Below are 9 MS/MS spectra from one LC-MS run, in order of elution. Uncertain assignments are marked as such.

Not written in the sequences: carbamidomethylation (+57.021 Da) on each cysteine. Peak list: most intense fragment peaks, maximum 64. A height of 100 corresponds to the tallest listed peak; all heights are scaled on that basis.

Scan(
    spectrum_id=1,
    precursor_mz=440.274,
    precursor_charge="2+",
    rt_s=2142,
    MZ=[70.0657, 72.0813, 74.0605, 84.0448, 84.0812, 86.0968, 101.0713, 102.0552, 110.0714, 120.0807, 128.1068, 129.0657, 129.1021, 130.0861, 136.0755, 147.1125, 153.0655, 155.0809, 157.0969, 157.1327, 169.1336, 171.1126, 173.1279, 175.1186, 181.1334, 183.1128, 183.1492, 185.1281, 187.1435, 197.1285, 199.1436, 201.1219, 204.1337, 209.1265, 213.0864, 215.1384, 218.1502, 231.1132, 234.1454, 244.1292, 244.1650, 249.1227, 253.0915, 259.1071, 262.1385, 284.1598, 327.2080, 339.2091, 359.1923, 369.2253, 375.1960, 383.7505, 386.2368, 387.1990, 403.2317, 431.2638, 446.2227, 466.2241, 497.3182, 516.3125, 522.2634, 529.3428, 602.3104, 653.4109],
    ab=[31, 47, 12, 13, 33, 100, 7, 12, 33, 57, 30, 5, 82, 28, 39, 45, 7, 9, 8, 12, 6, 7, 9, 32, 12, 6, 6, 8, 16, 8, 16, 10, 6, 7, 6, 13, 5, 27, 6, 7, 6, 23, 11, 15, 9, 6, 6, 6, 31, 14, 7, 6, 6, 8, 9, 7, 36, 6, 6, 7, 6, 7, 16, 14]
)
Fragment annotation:
86.0968,Imm-L/I
72.0813,Imm-V
84.0812,Imm-K-NH3
175.1186,y1
70.0657,Imm-P
199.1436,a2
653.4109,y6
369.2253,y3
209.1265,b2-H2O
431.2638,precursor-H2O^2+
327.2080,y6^2+
383.7505,y7^2+
284.1598,b3
497.3182,y4
Candidate: [Acetyl]-AIGVKPPR
Est. probability: 70%

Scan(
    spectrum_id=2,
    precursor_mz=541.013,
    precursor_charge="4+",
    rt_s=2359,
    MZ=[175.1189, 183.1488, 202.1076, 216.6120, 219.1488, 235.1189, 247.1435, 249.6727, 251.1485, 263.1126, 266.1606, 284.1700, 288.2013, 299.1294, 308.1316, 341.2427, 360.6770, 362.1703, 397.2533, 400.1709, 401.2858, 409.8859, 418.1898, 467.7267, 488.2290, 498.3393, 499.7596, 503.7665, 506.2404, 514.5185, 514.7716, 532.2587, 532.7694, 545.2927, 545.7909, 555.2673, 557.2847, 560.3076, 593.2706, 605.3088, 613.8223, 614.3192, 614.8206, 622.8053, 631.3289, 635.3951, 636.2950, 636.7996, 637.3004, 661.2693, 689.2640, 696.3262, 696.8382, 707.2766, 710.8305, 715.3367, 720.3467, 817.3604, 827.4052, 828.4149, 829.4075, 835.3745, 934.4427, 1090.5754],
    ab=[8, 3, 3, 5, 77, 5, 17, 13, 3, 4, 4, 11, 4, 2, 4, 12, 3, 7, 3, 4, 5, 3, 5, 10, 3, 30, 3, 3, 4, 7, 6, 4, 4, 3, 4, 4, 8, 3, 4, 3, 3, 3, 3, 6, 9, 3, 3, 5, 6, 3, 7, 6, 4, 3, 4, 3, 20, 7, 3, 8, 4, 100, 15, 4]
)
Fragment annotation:
835.3745,y6
720.3467,y5
934.4427,y7
284.1700,y2
467.7267,y7^2+
557.2847,y4
362.1703,int. FVD
817.3604,y6-H2O
418.1898,y6^2+
266.1606,y2-H2O
532.2587,y8-H2O^2+
397.2533,y3
360.6770,y5^2+
Candidate: EWTDSFRRFVDYCLHK selected as M+2
Est. probability: 90%
Chemical formula: C98H139N27O27S
Calculated mass: 2158.0054 Da
Cleavages seen: 6 of 15
Residues the ladder does not order: E1-F9, H15-K16

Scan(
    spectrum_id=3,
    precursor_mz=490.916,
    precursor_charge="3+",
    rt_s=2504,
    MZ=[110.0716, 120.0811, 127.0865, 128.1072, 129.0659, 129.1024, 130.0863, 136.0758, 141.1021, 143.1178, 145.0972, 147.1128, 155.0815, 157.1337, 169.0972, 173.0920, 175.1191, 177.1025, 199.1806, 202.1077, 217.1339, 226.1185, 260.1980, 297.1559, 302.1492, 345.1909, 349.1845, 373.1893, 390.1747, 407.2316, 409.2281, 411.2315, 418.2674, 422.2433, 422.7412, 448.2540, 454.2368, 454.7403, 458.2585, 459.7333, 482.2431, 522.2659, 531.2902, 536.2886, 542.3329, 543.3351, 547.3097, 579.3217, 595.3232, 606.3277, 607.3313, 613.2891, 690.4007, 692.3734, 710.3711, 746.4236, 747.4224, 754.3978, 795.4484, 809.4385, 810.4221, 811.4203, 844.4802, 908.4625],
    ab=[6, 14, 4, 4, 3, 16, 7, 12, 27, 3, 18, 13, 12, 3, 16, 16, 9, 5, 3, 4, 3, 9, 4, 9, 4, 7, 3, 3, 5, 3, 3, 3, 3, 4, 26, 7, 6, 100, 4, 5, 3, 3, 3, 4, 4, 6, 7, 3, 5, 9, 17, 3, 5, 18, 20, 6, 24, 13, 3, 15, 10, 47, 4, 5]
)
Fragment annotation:
141.1021,a2
692.3734,y6
169.0972,b2
120.0811,Imm-F
175.1191,y1
297.1559,b3
448.2540,y4
595.3232,y5
522.2659,b5
349.1845,y3
Candidate: PAQPQEQPFVSSR
Est. probability: 95%
Chemical formula: C64H99N19O21
Calculated mass: 1469.7263 Da
Cleavages seen: 8 of 12
Residues the ladder does not order: P1-A2, P4-Q5, E6-Q7

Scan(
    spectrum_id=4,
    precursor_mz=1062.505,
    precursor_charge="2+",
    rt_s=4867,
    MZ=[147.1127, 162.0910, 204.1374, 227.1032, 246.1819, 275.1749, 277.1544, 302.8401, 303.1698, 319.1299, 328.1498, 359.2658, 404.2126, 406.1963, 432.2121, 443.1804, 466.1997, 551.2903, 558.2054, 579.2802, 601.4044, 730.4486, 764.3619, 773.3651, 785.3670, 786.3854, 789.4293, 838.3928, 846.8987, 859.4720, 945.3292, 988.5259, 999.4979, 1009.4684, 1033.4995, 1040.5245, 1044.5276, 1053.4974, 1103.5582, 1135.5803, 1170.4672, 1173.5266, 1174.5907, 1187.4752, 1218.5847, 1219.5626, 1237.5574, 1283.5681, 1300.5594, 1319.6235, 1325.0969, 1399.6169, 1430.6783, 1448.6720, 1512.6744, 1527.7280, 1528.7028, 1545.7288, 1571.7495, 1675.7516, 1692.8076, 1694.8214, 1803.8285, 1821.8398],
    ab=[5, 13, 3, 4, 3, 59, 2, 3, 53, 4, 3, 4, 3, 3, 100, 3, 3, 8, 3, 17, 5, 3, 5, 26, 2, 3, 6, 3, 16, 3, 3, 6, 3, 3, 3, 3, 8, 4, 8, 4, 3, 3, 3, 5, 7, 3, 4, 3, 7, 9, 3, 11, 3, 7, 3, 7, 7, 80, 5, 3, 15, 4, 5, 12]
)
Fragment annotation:
432.2121,b3
1545.7288,y13
275.1749,a2
303.1698,b2
773.3651,y13^2+
579.2802,b4
846.8987,y14^2+
1692.8076,y14
1821.8398,y15
1319.6235,y11
1103.5582,y9
1218.5847,y10
1448.6720,y12
1527.7280,y13-H2O
1528.7028,y13-NH3
988.5259,y8
601.4044,y5
1803.8285,y15-H2O
764.3619,y13-H2O^2+
147.1127,y1
359.2658,y3
227.1032,int. PE
1053.4974,precursor-H2O^2+
1675.7516,y14-NH3
246.1819,y2
1430.6783,y12-H2O
443.1804,int. PETD
838.3928,y14-NH3^2+
558.2054,int. PETDD
328.1498,int. PET
730.4486,y6
404.2126,a3
Candidate: [Delta:H(2)C(2)]-IYEFPETDDEEENKLVK
Est. probability: 85%
Calculated mass: 2122.9946 Da
Cleavages seen: 13 of 16
Residues the ladder does not order: I1-Y2, N13-K14

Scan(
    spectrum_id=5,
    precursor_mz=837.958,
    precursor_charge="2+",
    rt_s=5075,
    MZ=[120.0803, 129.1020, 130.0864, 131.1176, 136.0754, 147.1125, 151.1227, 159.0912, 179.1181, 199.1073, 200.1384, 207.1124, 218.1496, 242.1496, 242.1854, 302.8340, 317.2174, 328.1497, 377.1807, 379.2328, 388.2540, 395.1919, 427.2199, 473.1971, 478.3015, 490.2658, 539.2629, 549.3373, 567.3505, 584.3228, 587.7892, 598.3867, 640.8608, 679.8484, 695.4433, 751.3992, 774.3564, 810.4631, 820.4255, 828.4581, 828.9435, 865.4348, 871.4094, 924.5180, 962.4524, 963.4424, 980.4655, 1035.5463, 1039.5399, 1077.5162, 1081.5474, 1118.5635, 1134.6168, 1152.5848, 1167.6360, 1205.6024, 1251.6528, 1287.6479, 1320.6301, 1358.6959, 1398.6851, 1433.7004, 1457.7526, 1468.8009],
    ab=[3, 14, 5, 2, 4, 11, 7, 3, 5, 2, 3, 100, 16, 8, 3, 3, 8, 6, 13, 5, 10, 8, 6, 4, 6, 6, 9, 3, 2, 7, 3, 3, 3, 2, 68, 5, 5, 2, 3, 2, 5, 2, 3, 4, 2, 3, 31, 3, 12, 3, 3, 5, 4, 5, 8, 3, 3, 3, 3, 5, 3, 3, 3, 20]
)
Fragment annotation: no ion series assigned
Candidate: no peptide assigned

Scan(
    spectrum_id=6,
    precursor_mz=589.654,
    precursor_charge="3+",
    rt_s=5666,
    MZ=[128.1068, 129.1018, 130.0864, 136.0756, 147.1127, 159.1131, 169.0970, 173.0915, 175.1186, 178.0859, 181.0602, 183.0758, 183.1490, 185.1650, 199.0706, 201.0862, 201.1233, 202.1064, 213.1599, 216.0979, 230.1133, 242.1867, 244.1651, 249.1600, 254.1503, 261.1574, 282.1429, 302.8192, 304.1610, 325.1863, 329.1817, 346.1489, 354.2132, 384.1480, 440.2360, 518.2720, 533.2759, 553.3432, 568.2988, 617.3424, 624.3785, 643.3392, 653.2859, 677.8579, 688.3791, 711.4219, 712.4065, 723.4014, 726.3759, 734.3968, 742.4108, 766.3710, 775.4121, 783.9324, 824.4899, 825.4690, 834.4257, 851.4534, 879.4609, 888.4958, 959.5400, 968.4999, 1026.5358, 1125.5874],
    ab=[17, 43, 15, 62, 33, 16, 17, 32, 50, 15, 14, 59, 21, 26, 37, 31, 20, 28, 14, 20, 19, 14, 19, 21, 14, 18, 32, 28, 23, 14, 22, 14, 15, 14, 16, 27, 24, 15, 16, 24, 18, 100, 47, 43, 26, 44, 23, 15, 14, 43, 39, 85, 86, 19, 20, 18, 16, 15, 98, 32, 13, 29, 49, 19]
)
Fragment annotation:
643.3392,y5
879.4609,y7
183.0758,b2-H2O
175.1186,y1
1026.5358,y8
677.8579,y11^2+
734.3968,y12^2+
742.4108,y6
173.0915,a2
282.1429,b3-H2O
201.0862,b2
185.1650,int. VI-CO
304.1610,y2
329.1817,int. TQV
230.1133,int. TQ
783.9324,y13^2+
440.2360,y7^2+
723.4014,b7-H2O
213.1599,int. VI
Candidate: [Acetyl]-ASVITQVFHVPLEER
Est. probability: 80%

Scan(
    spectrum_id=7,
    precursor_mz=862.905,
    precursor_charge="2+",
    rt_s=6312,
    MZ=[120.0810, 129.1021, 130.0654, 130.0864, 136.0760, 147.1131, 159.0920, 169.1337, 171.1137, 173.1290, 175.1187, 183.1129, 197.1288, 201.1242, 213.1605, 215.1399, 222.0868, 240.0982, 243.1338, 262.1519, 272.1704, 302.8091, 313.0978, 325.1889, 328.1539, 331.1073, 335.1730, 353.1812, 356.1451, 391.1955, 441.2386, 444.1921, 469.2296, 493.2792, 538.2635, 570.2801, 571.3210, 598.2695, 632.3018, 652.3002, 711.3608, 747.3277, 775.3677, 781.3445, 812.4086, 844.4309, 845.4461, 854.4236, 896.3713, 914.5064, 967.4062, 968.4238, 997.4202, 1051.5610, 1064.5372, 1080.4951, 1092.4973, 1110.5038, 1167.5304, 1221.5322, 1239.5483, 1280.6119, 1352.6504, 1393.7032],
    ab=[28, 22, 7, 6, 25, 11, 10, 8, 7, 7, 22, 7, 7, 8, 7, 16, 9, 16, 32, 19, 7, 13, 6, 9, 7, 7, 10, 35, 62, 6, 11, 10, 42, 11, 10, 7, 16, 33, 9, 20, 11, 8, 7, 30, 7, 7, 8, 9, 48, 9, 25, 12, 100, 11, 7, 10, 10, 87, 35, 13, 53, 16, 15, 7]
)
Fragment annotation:
997.4202,y8
1110.5038,y9
1239.5483,y10
896.3713,y7
243.1338,int. LE
781.3445,y6
120.0810,Imm-F
175.1187,y1
652.3002,y5
262.1519,y2
215.1399,int. LT
1352.6504,y11
1221.5322,y10-H2O
538.2635,y4
1092.4973,y9-H2O
197.1288,int. LT-H2O
213.1605,int. VL
391.1955,y3
Candidate: ASDVLELTDENFESR
Est. probability: 99%
Chemical formula: C72H113N19O30
Calculated mass: 1723.7901 Da
Cleavages seen: 11 of 14
Residues the ladder does not order: A1-V4

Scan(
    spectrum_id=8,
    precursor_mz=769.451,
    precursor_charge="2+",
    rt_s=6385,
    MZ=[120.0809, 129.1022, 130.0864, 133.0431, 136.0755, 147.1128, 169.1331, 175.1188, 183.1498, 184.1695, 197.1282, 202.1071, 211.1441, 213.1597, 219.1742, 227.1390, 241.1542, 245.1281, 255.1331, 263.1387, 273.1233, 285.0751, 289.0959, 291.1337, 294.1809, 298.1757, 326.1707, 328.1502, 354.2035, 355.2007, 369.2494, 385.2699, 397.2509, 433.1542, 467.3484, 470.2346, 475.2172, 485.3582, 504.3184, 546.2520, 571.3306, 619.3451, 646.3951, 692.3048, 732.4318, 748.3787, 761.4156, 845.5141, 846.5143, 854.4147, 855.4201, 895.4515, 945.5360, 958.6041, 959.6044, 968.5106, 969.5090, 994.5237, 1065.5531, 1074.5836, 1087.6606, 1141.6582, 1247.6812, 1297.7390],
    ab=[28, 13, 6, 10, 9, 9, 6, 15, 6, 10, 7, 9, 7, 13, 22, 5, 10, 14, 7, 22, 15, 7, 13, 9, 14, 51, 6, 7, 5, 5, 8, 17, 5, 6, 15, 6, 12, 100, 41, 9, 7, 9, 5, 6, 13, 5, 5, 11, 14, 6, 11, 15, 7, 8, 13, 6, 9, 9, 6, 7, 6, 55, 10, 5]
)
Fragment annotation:
1141.6582,y11
298.1757,b3
175.1188,y1
213.1597,a2
241.1542,b2
571.3306,y11^2+
945.5360,y9
761.4156,y7
1297.7390,y13
Candidate: [Acetyl]-VVGVPVALDLITSGR
Est. probability: 85%
Chemical formula: C69H120N18O21
Calculated mass: 1536.8875 Da
Cleavages seen: 6 of 14
Residues the ladder does not order: V1-V2, P5-V6, A7-L8, D9-G14

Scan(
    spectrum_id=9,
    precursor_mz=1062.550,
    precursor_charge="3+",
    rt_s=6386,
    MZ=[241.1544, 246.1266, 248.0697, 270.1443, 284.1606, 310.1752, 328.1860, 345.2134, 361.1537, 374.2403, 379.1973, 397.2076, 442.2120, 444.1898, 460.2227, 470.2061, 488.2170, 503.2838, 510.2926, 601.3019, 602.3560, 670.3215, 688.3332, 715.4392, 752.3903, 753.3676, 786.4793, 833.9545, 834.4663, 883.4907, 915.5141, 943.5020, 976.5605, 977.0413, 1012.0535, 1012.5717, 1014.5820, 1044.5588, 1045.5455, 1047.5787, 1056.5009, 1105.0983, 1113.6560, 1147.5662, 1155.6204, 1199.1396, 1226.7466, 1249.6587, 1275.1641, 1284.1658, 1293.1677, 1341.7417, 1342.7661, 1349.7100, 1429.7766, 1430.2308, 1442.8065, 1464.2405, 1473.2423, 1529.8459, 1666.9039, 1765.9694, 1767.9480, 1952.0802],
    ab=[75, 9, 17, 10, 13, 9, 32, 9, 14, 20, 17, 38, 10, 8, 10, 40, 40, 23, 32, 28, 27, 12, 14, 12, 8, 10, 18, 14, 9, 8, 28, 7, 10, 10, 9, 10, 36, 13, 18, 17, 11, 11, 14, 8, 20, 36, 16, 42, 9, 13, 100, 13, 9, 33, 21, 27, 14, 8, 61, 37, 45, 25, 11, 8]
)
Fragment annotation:
1293.1677,y25^2+
241.1544,b2
1473.2423,y28^2+
1666.9039,y15
1249.6587,y24^2+
470.2061,b4-H2O
488.2170,b4
1529.8459,y14
1199.1396,y23^2+
1014.5820,y9
1349.7100,y26^2+
328.1860,b3
601.3019,b5
915.5141,y8
602.3560,y5
1765.9694,y16
503.2838,y4
1155.6204,y22^2+
374.2403,y3
786.4793,y7
1047.5787,y20^2+
248.0697,int. SC
1226.7466,y11
361.1537,int. LSC
1442.8065,y13
688.3332,b6
1113.6560,y10
833.9545,y15^2+
1284.1658,y25-H2O^2+
670.3215,b6-H2O
715.4392,y6
1105.0983,y21^2+
460.2227,a4
310.1752,b3-H2O
1012.0535,y19^2+
1952.0802,y18
1464.2405,y28-H2O^2+
883.4907,y16^2+
Candidate: [Delta:H(2)C(2)]-TLSCLSTSTDAASVVHSTDLVVEAIVENLK
Est. probability: 75%

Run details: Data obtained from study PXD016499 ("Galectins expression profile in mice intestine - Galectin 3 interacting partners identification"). The biological source of the sample is Mus musculus. Protease: trypsin. Peptide fragmentation: HCD.